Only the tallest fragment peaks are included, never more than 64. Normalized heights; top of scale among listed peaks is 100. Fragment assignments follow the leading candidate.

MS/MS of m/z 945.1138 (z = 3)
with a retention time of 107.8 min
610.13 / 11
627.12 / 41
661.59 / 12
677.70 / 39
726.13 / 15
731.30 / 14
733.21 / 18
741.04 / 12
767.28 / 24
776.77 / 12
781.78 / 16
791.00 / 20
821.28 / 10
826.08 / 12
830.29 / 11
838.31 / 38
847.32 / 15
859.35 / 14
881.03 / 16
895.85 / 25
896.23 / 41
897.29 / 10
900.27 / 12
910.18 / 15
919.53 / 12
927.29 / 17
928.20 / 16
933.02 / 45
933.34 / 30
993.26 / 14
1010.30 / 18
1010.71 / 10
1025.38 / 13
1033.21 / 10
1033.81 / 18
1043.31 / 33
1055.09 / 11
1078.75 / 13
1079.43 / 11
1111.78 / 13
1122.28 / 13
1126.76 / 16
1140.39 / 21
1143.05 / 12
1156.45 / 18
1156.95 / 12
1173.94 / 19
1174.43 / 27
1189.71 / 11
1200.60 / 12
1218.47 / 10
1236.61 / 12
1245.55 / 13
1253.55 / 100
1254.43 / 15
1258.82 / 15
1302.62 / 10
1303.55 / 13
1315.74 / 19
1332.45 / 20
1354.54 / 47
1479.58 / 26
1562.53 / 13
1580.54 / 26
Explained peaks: y11++ (627.12), y12++ (677.70), b12-H2O++ (731.30), y7 (767.28), b13-H2O++ (781.78), b13++ (791.00), b6 (821.28), b14-H2O++ (830.29), y15-H2O++ (838.31), y15++ (847.32), b15++ or y16-H2O++ (895.85), y8 (896.23), y8 13C (897.29), b8 or y9-H2O (1025.38), b17++ (1033.81), y9 (1043.31), b9 (1140.39), y10 (1156.45), y20++ or b19-H2O++ (1156.95), y11 (1253.55), y11 13C (1254.43), b22++ (1315.74), b11-H2O (1332.45), y12 (1354.54), b12 (1479.58), b13-H2O (1562.53), b13 (1580.54)
Assignment: EVYEHYGFDPLETPLFEYTDALGK (confidence 99%)
Modified residues: none | Calculated monoisotopic mass: 2832.3170 Da | Matched intensity: 56% | Bond coverage: 9 of 23 | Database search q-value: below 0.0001 | Order not shown by the fragments: E1-Y6, G7-D9, P10-E12, Y18-L22, G23-K24

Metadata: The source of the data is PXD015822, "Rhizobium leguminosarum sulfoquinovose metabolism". Sample origin: Rhizobium cf. leguminosarum. Protease: trypsin. Acquired on LTQ Orbitrap Elite with CID. MS2 resolution: low (0.5 m/z tolerance).